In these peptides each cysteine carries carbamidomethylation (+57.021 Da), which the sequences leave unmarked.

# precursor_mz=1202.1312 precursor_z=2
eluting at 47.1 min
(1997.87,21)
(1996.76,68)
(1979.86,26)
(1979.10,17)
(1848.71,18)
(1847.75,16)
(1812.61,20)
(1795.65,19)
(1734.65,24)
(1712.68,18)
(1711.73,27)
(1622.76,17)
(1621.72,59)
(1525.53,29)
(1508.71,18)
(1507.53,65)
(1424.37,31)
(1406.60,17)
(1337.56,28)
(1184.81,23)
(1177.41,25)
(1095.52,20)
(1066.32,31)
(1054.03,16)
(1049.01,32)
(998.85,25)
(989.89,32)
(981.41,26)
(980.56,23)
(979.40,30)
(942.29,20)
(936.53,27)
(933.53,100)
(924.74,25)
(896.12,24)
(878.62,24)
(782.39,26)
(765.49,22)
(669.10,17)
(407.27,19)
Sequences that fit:
1) NVGVGELLNGLQTETGETALKPY (confidence 0.98)
Calculated monoisotopic mass: 2402.2329 Da; Share of listed intensity explained: 68%; Backbone bonds with an ion: 11 of 22; Termini: one end was not made by the enzyme
Assignments:
407.27	y3
669.10	b7
782.39	b8
896.12	b9
924.74	y17++
979.40	y9
980.56	y9 isotope
1066.32	b11
1095.52	y21++
1177.41	b12-NH3
1337.56	y12
1406.60	b14-H2O
1424.37	b14
1507.53	y14
1508.71	y14 isotope
1525.53	b15
1621.72	y15
1622.76	y15 isotope
1711.73	b17
1712.68	b17 isotope
1734.65	y16
1795.65	b18-NH3
1812.61	b18
1847.75	y17
1848.71	y17 isotope
1979.86	b20-NH3
1996.76	b20
1997.87	b20 isotope

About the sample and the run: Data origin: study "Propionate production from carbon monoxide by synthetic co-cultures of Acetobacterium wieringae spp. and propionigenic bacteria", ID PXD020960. The study's record names Acetobacterium wieringae and Anaerotignum neopropionicum DSM 3847. The study asks how a synthetic co-culture of the carboxydotrophic acetogen Acetobacterium wieringae strain JM and the propionigenic Anaerotignum neopropionicum converts carbon monoxide into propionate. Co-cultures grown on CO with acetate were sampled for proteomics at the acetogenic phase (day 4) and at later propionigenic phases (days 11 and 15); gel lanes were cut into slices and measured separately. Conditions of this sample: strain: Acetobacterium wieringae strain JM + Anaerotignum neopropionicum DSM 3847; material: cell pellet; treatment: carbon monoxide with 20 mM acetate; medium: basal medium with 1 mM formate, 0.1 g/L yeast extract, 20 mM acetate, CO/N2/CO2 (50:30:20) headspace; time: day 15; extract: SDS lysate, in-gel trypsin digest; fraction: gel slice 1. Proteins were proteolysed with trypsin. Instrument and fragmentation method: LTQ Orbitrap, CID. Fragment tolerance: 0.5 m/z.